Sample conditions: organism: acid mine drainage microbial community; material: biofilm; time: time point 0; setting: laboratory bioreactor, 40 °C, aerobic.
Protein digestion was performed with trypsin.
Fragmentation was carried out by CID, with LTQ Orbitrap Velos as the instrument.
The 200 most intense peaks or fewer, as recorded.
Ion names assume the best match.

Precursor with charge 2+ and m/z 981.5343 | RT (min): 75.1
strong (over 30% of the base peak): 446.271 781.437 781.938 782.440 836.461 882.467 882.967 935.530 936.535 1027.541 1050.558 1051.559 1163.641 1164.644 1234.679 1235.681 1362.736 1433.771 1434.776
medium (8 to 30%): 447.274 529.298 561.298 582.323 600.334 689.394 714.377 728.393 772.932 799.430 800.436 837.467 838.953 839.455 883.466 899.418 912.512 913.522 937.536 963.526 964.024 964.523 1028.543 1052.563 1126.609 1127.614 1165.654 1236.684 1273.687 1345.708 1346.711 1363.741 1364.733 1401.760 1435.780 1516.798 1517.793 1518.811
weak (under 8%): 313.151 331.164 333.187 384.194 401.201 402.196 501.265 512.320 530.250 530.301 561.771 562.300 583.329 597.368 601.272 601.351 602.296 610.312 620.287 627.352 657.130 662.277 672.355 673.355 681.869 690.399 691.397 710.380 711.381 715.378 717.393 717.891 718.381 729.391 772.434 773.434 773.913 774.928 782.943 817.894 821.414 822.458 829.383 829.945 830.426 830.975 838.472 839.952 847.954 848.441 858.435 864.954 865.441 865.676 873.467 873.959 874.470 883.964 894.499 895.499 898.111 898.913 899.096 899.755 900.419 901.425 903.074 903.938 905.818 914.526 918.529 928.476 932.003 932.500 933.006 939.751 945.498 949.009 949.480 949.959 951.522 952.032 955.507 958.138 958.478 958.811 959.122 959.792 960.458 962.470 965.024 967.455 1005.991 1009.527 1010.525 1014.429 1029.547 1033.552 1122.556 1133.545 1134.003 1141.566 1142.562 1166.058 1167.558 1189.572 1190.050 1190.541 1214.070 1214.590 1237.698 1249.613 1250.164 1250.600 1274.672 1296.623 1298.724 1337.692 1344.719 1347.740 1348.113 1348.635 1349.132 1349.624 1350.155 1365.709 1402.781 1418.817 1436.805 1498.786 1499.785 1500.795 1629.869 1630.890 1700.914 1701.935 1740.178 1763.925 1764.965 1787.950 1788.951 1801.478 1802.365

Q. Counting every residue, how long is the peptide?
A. It contains 18 residues.

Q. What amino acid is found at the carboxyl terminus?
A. R, that is, arginine.

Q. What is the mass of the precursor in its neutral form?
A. 1961.054 Da, where the mass equals 2 times (m/z − 1.00728).

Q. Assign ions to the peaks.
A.
- 333.19: y(3) +ASR
- 446.27: y(4) +L
- 561.30: y(5) +D
- 689.39: y(6) +K
- 836.46: y(7) +F
- 935.53: y(8) +V
- 1050.56: y(9) +D
- 1163.64: y(10) +I
- 582.32: y(10)^2+
- 1234.68: y(11) +A
- 1362.74: y(12) +Q
- 681.87: y(12)^2+
- 1433.77: y(13) +A
- 717.39: y(13)^2+
- 781.44: y(14)^2+ +K
- 838.95: y(15)^2+ +D
- 1763.93: y(16) +S
- 882.47: y(16)^2+
- 932.00: y(17)^2+ +V
- 401.20: b(4)
- 529.30: b(5) +K
- 600.33: b(6) +A
- 728.39: b(7) +Q
- 799.43: b(8) +A
- 912.51: b(9) +I
- 1027.54: b(10) +D
- 1126.61: b(11) +V
- 1273.69: b(12) +F
- 1401.76: b(13) +K
- 1516.80: b(14) +D
- 1629.87: b(15) +L
- 1700.91: b(16) +A
- 1787.95: b(17) +S
- 1344.72: y(12)-H2O
- 1345.71: y(12)-NH3
- 772.43: y(14)-H2O^2+
- 829.95: y(15)-H2O^2+
- 873.47: y(16)-H2O^2+
- 710.38: b(7)-H2O
- 894.50: b(9)-H2O
- 1009.53: b(10)-H2O
- 1498.79: b(14)-H2O
- 402.20: int(SDKA)
- 447.27: y(4) isotope
- 530.30: b(5) isotope
- 562.30: y(5) isotope
- 690.40: y(6) isotope
- 691.40: y(6) 2nd isotope
- 711.38: b(7)-H2O isotope
- 717.89: y(13)^2+ isotope
- 729.39: b(7) isotope
- 772.93: y(14)-H2O^2+ isotope
- 773.43: y(14)-H2O^2+ 2nd isotope
- 781.94: y(14)^2+ isotope
- 782.44: y(14)^2+ 2nd isotope
- 782.94: y(14)^2+ 3rd isotope
- 800.44: b(8) isotope
- 837.47: y(7) isotope
- 838.47: y(7) 2nd isotope
- 839.46: y(15)^2+ isotope
- 839.95: y(15)^2+ 2nd isotope
- 882.97: y(16)^2+ isotope
- 883.47: y(16)^2+ 2nd isotope
- 883.96: y(16)^2+ 3rd isotope
- 895.50: b(9)-H2O isotope
- 913.52: b(9) isotope
- 914.53: b(9) 2nd isotope
- 932.50: y(17)^2+ isotope
- 933.01: y(17)^2+ 2nd isotope
- 936.54: y(8) isotope
- 937.54: y(8) 2nd isotope
- 1010.53: b(10)-H2O isotope
- 1028.54: b(10) isotope
- 1029.55: b(10) 2nd isotope
- 1051.56: y(9) isotope
- 1052.56: y(9) 2nd isotope
- 1127.61: b(11) isotope
- 1164.64: y(10) isotope
- 1165.65: y(10) 2nd isotope
- 1235.68: y(11) isotope
- 1236.68: y(11) 2nd isotope
- 1346.71: y(12)-NH3 isotope
- 1363.74: y(12) isotope
- 1364.73: y(12) 2nd isotope
- 1434.78: y(13) isotope
- 1435.78: y(13) 2nd isotope
- 1499.79: b(14)-H2O isotope
- 1500.80: b(14)-H2O 2nd isotope
- 1517.79: b(14) isotope
- 1788.95: b(17) isotope

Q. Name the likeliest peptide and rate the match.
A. VVSDKAQAIDVFKDLASR (prob. 99%)